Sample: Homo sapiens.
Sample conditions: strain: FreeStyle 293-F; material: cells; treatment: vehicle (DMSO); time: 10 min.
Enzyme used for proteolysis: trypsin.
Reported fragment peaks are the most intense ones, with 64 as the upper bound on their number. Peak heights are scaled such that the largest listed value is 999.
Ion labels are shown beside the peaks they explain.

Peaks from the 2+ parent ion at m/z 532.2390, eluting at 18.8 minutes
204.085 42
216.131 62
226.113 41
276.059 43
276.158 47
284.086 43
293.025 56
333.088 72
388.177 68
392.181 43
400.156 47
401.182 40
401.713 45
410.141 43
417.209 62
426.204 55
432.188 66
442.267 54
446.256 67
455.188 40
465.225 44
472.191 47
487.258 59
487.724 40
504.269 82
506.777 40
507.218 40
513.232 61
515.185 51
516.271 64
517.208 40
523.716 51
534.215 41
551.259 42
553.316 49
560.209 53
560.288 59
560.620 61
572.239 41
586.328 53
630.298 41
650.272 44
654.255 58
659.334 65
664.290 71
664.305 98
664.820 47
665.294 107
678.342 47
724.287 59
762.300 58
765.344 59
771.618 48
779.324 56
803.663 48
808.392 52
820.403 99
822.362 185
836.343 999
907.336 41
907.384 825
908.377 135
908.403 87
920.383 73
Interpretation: no confident match
Neutral mass: 1062.463 Da